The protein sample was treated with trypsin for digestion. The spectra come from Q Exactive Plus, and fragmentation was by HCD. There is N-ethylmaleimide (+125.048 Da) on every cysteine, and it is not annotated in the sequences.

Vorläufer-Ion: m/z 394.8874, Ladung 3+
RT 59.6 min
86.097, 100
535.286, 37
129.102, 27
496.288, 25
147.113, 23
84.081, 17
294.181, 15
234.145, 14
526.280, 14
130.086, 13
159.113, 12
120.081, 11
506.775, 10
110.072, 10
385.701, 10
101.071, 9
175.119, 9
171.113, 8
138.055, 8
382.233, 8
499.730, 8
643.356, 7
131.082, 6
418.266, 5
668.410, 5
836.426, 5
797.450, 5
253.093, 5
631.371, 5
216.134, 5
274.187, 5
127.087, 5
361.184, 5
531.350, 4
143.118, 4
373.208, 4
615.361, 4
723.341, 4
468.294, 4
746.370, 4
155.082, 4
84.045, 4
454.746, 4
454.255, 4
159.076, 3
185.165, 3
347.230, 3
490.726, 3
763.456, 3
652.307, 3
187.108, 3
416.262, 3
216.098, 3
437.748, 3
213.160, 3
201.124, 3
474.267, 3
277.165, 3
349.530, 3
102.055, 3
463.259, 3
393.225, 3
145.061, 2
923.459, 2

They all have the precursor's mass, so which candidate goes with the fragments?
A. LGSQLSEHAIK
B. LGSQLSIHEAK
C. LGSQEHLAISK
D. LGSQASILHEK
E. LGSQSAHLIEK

(C)
Matching b and y ions: 8 for A, 6 for B, 13 for C, 7 for D and 7 for E.

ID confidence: 0.99
Annotation:
Imm-L/I	86.097
y10^2+	535.286
y1-H2O	129.102
y1	147.113
Imm-K-NH3	84.081
y2	234.145
y10-H2O^2+	526.280
y1-NH3	130.086
y9^2+	506.775
Imm-H	110.072
Imm-Q	101.071
b2	171.113
y4	418.266
y6	668.410
b8	836.426
y7	797.450
y2-H2O	216.134
y5	531.350
a2	143.118
Imm-E-H2O	84.045
y8-NH3^2+	454.746
y8-H2O^2+	454.255
y3	347.230
b6	652.307
internal-SQ	216.098
y4-NH3^2+	201.124
Imm-E	102.055
y8^2+	463.259
internal-GS	145.061